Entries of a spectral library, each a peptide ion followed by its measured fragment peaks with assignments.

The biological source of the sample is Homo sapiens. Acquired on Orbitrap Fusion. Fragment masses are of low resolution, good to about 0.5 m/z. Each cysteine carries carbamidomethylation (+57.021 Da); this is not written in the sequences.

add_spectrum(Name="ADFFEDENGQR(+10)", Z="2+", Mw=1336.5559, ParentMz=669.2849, mz_values=np.array([120.07, 136.06, 141.06, 157.08, 158.04, 175.13, 185.11, 186.12, 187.07, 225.20, 259.12, 267.13, 276.17, 277.10, 334.09, 370.23, 405.23, 484.27, 613.35, 640.39, 660.51, 661.37, 728.34, 729.38, 803.54, 839.35, 857.36, 858.37, 932.50, 933.43, 1004.45, 1005.45, 1033.56, 1034.55, 1061.60, 1062.58, 1067.54, 1068.53, 1180.59, 1277.69]), intensity_values=np.array([100, 17, 10, 11, 9, 28, 21, 14, 12, 17, 11, 18, 64, 16, 17, 10, 13, 13, 21, 17, 89, 23, 35, 11, 10, 9, 56, 20, 20, 11, 38, 19, 18, 12, 30, 22, 19, 12, 15, 9]), assignment=["immonium F", "", "", "", "", "", "y1", "", "b2", "", "", "", "", "", "b3", "y3", "", "y4", "y5", "", "parent-H2O 2+", "", "y6", "y6 isotope", "", "y7-H2O", "y7", "y7 isotope", "", "", "y8", "y8 isotope", "", "", "", "", "", "", "", ""])
Conf.: confident

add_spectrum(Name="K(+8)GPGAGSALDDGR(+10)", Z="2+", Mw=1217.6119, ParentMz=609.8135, mz_values=np.array([120.06, 129.06, 136.04, 137.07, 155.07, 167.06, 185.07, 221.09, 242.12, 249.09, 283.15, 322.18, 355.05, 357.13, 413.20, 444.08, 485.33, 513.39, 541.53, 559.09, 577.78, 585.39, 600.52, 601.38, 656.44, 688.15, 743.33, 800.32, 801.21, 871.34, 882.28, 896.30, 928.41, 929.35, 969.40, 970.34, 1025.43, 1026.47, 1082.44, 1083.41]), intensity_values=np.array([26, 23, 28, 64, 22, 18, 38, 63, 100, 14, 18, 26, 41, 24, 23, 19, 26, 74, 15, 30, 26, 15, 40, 24, 18, 28, 20, 45, 17, 16, 18, 16, 47, 25, 32, 20, 23, 16, 49, 29]), assignment=["", "", "", "", "", "y1-H2O", "y1", "", "y2", "", "", "", "", "y3", "", "", "", "y11 2+", "", "", "", "y5", "parent-H2O 2+", "", "", "", "y7", "y8", "y8 isotope", "y9", "", "", "y10", "y10 isotope", "", "", "y11", "y11 isotope", "y12", "y12 isotope"])
Conf.: confident

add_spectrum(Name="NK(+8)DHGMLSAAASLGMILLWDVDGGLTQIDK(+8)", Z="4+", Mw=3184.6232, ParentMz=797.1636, mz_values=np.array([159.04, 230.06, 245.09, 270.03, 302.02, 383.24, 415.22, 454.81, 494.30, 511.26, 551.42, 574.20, 587.64, 596.34, 612.31, 615.88, 653.06, 672.34, 681.39, 682.23, 708.95, 710.24, 733.31, 737.64, 747.01, 748.00, 782.36, 803.16, 804.10, 839.48, 840.38, 859.60, 860.45, 916.53, 954.43, 955.44, 1053.57, 1168.48, 1169.43, 1354.60]), intensity_values=np.array([69, 29, 35, 22, 22, 26, 28, 29, 22, 21, 20, 18, 21, 27, 27, 28, 20, 25, 75, 36, 25, 22, 18, 24, 100, 20, 29, 26, 38, 56, 25, 24, 33, 25, 70, 28, 37, 47, 25, 42]), assignment=["immonium W", "", "", "y2", "", "y3", "", "", "y4-NH3", "y4", "", "", "", "b12 2+", "y5", "", "b13 2+", "", "b14 2+", "", "", "", "", "", "b15 2+", "", "y7", "b16 2+", "", "y8", "y8 isotope", "", "", "b18 2+", "y9", "y9 isotope", "y10", "y11", "y11 isotope", "y12"])
Conf.: confident